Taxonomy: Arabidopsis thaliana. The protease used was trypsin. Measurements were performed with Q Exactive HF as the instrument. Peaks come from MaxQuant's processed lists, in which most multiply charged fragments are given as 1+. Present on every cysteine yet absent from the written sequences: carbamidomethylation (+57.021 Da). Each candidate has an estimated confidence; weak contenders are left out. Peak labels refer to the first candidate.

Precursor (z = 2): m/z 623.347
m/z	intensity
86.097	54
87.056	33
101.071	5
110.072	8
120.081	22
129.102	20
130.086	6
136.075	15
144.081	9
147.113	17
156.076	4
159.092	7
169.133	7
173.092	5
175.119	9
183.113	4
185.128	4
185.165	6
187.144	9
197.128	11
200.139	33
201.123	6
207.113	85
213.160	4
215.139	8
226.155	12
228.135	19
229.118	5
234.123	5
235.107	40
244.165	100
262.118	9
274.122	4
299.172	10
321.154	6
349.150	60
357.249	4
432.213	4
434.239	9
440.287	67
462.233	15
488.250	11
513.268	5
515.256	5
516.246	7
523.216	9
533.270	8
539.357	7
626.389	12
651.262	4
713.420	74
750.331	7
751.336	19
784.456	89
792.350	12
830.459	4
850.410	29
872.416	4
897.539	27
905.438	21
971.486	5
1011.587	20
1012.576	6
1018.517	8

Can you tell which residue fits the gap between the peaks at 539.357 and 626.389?
Observed 87.032, residue mass 87.032, matched to serine (S).

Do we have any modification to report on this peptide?
Negative.

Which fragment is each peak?
86.10 imm. L/I
87.06 imm. N
120.08 imm. F
129.10 y1-18
130.09 y1-17
147.11 y1
169.13 int(VP-28)
185.13 int(LA)
197.13 int(VP)
200.14 int(NL-28)
207.11 a2
226.16 y2-18
228.14 int(NL)
234.12 int(FN-28)
235.11 b2
244.17 y2
262.12 int(FN)
299.17 int(NLA)
321.15 a3
349.15 b3
434.24 a4
440.29 y4
462.23 b4
515.26 b5-18
516.25 b5-17
533.27 b5
539.36 y5
626.39 y6
713.42 y7
784.46 y8
897.54 y9
1011.59 y10

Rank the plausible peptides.
1) SFNLASSVPVPK (confidence 99%)

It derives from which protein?
Serine/threonine-protein kinase VPS15 (VPS15, Q9M0E5), residues 978 to 989; the same sequence is also encoded elsewhere (other genes: 3).

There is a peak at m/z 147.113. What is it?
m/z 147.113 is identified as y1, representing the last residue (K), charge 1+.

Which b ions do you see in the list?
b2, b3, b4 and b5.

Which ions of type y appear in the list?
y1, y2, y4, y5, y6, y7, y8, y9 and y10.